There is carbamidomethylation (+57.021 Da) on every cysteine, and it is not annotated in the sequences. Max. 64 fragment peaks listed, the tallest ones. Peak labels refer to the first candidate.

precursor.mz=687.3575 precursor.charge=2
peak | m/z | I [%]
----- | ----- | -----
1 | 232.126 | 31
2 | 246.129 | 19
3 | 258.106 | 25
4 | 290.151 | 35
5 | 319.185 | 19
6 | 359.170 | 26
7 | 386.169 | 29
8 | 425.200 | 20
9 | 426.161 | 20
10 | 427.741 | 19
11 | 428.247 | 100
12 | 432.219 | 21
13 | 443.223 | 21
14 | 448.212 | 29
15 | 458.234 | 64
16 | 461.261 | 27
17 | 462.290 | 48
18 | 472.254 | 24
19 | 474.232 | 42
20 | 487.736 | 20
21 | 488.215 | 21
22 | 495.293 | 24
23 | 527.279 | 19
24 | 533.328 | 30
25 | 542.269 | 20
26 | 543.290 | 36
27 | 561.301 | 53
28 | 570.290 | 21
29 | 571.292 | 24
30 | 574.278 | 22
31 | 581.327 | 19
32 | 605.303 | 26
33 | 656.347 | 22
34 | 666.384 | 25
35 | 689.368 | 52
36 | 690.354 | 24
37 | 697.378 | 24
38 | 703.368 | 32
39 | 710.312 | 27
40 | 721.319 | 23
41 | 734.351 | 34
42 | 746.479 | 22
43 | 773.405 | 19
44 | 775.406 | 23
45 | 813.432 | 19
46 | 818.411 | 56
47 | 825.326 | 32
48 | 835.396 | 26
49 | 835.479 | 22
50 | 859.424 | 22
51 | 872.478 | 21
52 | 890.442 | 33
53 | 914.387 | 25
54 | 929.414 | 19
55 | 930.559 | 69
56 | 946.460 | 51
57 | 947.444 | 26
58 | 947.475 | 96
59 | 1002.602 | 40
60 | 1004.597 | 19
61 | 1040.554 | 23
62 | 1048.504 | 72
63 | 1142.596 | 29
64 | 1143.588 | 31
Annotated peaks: y2 232.126; y4 428.247; b5 448.212; b6 561.301; b7 689.368; b8 818.411; b9 946.460; b11 1142.596; b4-H2O 359.170; b6-H2O 543.290; int(AFA) 290.151
Leading candidate: ASAFALQEQPVVN
Confidence in the match: 99%
PTMs: none
Formula: C61H96N16O20
Monoisotopic mass: 1372.6987 Da
Mass error: +1.3 ppm
Share of listed intensity explained: 25%
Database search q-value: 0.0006
Protein match: Dihydrolipoyllysine-residue succinyltransferase component of 2-oxoglutarate dehydrogenase complex, mitochondrial (DLST, P36957)

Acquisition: This sample is of Homo sapiens origin. FreeStyle 293-F lysates; anti-FLAG (or streptavidin) enrichment on AssayMap Bravo; reduction, alkylation, trypsin/Lys-C digest; nanoElute C18 80 min gradient on timsTOF Pro, DDA-PASEF and DIA-PASEF; Mascot search and Skyline quantification. Sample details: strain: FreeStyle 293-F; material: cells; treatment: vehicle (DMSO); time: 10 min. Protein digestion was performed with trypsin.